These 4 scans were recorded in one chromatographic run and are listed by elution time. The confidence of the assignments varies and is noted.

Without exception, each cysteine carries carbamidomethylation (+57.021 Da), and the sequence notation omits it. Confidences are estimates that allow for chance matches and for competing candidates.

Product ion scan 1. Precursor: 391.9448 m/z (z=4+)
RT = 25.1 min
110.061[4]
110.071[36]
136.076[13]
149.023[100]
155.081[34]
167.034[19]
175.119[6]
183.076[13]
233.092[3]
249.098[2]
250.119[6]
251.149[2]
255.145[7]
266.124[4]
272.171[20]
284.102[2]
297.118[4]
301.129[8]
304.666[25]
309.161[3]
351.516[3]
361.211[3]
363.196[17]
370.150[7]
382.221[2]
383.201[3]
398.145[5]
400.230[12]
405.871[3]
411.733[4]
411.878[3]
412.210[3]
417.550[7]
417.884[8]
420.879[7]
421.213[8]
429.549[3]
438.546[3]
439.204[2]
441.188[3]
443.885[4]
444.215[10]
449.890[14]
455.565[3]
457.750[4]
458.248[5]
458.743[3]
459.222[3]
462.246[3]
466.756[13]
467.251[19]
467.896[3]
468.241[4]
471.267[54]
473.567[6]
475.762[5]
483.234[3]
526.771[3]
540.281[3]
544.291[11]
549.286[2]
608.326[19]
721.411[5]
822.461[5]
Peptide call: Q(deam)ANYHQTLHAQPR
Estimated confidence: favoured, 65%
Other contenders: QAN(deam)YHQTLHAQPR, outside chance, 30%
Protein match: Mitogen-activated protein kinase kinase kinase 14 (MAP3K14, Q99558)
Fragment assignments for the first candidate: 471.27 y4; 110.07 immonium H; 304.67 y5(2+); 272.17 y2; 608.33 y5; 467.25 y8-NH3(2+); 363.20 y9(3+); 183.08 b2-H2O; 136.08 immonium Y; 466.76 y8-H2O(2+); 400.23 y3; 544.29 y9(2+); 301.13 YH internal; 417.88 y10(3+)+i; 417.55 y10(3+); 255.15 y2-NH3; 175.12 y1; 822.46 y7; 475.76 y8(2+); 721.41 y6; 297.12 b3-H2O; 411.73 y7(2+); 266.12 HQ internal; 361.21 y6(2+); 455.57 y11(3+); 383.20 y3-NH3; 382.22 y3-H2O; 251.15 LH internal

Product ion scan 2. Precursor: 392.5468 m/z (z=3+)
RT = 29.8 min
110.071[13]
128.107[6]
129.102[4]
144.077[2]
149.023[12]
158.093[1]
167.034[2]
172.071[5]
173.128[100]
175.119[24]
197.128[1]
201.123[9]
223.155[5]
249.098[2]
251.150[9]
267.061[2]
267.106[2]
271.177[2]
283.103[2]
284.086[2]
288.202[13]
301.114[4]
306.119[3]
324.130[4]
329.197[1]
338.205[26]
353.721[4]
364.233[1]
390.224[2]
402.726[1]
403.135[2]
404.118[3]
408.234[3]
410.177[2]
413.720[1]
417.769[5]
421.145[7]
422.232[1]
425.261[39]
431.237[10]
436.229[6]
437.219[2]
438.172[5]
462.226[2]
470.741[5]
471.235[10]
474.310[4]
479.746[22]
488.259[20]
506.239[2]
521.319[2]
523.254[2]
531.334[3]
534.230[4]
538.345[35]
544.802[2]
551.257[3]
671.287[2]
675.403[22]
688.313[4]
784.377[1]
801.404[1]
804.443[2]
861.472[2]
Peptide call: SLNGEHLHIR
Estimated confidence: secure, 99%
Protein match: Mitogen-activated protein kinase kinase kinase 14 (MAP3K14, Q99558) | Order taken from the database: none
Fragment assignments: 173.13 a2; 425.26 y3; 538.35 y4; 338.21 y5(2+); 175.12 y1; 479.75 y8-NH3(2+); 675.40 y5; 488.26 y8(2+); 110.07 immonium H; 288.20 y2; 431.24 y7(2+); 201.12 b2; 251.15 HL internal; 172.07 NG internal; 438.17 NGEH internal; 223.16 HL-CO internal; 324.13 GEH internal; 301.11 NGE internal; 306.12 GEH-H2O internal; 408.23 y3-NH3; 804.44 y6; 267.11 EH internal; 249.10 EH-H2O internal; 861.47 y7; 521.32 y4-NH3; 544.80 y9(2+); 271.18 y2-NH3; 144.08 NG-CO internal; 283.10 NGE-H2O internal; 158.09 y1-NH3; 402.73 y6(2+); 364.23 LHI internal; 422.23 y7-H2O(2+)

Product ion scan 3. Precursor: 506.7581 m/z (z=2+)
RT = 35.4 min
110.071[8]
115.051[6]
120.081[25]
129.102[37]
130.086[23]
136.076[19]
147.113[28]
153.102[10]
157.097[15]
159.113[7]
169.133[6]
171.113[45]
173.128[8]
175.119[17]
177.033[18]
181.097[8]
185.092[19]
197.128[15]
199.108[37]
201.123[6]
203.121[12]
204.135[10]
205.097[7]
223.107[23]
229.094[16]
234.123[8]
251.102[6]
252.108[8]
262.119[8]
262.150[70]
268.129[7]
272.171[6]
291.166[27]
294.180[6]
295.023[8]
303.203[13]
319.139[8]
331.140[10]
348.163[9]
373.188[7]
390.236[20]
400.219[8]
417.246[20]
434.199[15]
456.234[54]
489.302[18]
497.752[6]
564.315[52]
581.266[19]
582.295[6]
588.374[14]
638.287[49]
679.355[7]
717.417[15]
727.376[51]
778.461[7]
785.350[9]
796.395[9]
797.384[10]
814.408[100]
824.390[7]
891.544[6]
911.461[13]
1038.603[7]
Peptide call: TPSYFNGVK
Estimated confidence: secure, 99%
Protein match: Mitogen-activated protein kinase kinase kinase 14 (MAP3K14, Q99558) | Order taken from the database: G7-V8
Fragment assignments: 814.41 y7; 456.23 y8(2+); 564.32 y5; 727.38 y6; 171.11 a2; 199.11 b2; 129.10 y1-H2O; 147.11 y1; 120.08 immonium F; 130.09 y1-NH3; 223.11 SY-CO internal; 417.25 y4; 185.09 PS internal; 136.08 immonium Y; 157.10 GV internal; 911.46 y8; 303.20 y3; 797.38 y7-NH3; 796.40 y7-H2O; 319.14 FNG internal; 262.12 FN internal; 181.10 b2-H2O; 234.12 FN-CO internal; 400.22 y4-NH3; 268.13 b3-H2O; 497.75 p-H2O(2+); 251.10 SY internal

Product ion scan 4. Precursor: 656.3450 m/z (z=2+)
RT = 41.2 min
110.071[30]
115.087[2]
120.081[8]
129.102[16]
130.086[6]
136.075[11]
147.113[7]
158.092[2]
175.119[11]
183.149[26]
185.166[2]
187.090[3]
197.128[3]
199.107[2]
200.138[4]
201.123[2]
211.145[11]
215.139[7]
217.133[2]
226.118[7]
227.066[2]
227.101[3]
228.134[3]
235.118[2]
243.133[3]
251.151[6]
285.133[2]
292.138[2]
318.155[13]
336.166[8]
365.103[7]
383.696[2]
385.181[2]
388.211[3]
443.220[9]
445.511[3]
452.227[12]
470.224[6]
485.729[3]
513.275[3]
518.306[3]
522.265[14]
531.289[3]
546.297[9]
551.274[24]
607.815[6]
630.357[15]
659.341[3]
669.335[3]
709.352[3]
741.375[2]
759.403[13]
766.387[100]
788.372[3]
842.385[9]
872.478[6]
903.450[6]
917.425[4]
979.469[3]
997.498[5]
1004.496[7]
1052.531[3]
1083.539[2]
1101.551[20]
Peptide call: PLPTHPFPYSR
Estimated confidence: secure, 99%
Protein match: Mitogen-activated protein kinase kinase kinase 14 (MAP3K14, Q99558) | Order taken from the database: P8-S10
Fragment assignments: 766.39 y6; 110.07 immonium H; 183.15 a2; 551.27 y9(2+); 1101.55 y9; 522.27 y4; 318.16 PTH-H2O internal; 452.23 y7(2+); 175.12 y1; 136.08 immonium Y; 211.15 b2; 546.30 b5; 443.22 y7-H2O(2+); 120.08 immonium F; 336.17 PTH internal; 1004.50 y8; 607.82 y10(2+); 903.45 y7; 669.34 y5; 518.31 a5; 1083.54 y9-H2O; 235.12 HP internal; 199.11 PT internal; 158.09 y1-NH3; 383.70 y6(2+)

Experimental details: The sample was prepared from Homo sapiens. Note that fragmentation was by HCD.